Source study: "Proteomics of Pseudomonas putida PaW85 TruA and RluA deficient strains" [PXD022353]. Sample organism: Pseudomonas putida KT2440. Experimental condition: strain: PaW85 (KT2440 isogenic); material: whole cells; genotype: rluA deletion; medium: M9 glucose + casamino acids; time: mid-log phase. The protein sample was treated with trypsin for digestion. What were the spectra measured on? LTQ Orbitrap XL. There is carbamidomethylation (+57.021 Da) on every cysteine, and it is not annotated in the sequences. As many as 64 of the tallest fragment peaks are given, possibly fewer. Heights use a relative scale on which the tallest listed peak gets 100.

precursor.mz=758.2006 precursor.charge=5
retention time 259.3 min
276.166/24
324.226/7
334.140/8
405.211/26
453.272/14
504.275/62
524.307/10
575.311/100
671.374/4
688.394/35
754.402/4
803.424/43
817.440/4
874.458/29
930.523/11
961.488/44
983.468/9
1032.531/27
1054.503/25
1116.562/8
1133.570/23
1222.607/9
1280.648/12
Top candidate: IIYTFTDEAPALATYSLLPIIEAFTASADIAVETR
Probability: 90%
Runners-up: none found
Mods: none; Chemical formula: C175H272N38O55; Monoisotopic mass: 3785.9655 Da; Matched intensity: 95%; Protein: Isocitrate dehydrogenase [NADP] (idh, Q88FS1); Location: 7-41; Measured neutral mass: 3785.967 Da; Order taken from the database: I1-E8, P10-A11, L12-A23, T34-R35
Fragment assignments: 276.166 y2, 324.226 LLP internal, 405.211 y3, 453.272 PIIE internal, 504.275 y4, 524.307 PIIEA internal, 575.311 y5, 671.374 y6-NH3, 688.394 y6, 803.424 y7, 874.458 y8, 961.488 y9, 983.468 b8, 1032.531 y10, 1054.503 b9, 1116.562 y11-NH3, 1133.570 y11, 1222.607 b11, 1280.648 y12